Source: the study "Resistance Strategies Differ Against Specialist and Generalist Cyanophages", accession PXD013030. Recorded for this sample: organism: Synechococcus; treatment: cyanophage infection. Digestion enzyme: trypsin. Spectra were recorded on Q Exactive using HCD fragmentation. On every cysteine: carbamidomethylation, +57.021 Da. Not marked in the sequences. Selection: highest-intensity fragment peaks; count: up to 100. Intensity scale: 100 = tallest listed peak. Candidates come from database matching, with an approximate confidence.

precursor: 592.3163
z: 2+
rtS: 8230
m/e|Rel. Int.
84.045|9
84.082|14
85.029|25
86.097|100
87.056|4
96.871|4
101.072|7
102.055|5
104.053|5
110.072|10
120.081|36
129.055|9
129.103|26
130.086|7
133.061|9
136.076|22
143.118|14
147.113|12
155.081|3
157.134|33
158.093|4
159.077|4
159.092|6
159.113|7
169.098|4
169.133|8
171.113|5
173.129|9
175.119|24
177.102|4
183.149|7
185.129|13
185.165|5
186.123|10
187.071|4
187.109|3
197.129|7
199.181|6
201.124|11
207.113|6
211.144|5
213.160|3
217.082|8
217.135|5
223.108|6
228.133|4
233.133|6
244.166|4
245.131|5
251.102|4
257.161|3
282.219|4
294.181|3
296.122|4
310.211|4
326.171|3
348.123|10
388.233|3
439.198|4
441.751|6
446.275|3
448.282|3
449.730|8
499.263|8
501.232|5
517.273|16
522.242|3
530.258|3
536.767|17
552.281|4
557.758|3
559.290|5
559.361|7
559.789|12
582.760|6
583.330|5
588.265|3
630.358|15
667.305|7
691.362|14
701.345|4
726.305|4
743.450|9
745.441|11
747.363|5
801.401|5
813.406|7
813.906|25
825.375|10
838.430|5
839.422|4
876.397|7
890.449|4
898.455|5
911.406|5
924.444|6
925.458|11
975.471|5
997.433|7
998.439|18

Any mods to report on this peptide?
No reportable modification.

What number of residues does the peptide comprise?
Peptide length = 10 residues.

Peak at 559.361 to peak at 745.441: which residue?
It works out to 186.080, which fits tryptophan (W) (residue mass 186.079).

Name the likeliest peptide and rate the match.
SVDHWLTGLR - high

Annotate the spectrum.
y1 = 175.119, y4 = 446.275, y5 = 559.361, y6 = 745.441, y7 2+ = 441.751, y8 2+ = 499.263, b2 = 187.109, b4 = 439.198, b7 = 839.422, y1-NH3 = 158.093, b2-H2O = 169.098, a2 = 159.113, Imm-L/I = 86.097, Imm-H = 110.072, Imm-W = 159.092

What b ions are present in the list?
b2, b4 and b7.

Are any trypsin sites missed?
No site was missed.

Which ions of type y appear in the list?
y1, y4, y5, y6, y7 and y8.

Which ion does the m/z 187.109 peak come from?
At m/z 187.109: b2, corresponding to the first 2 residues (SV), charge 1+.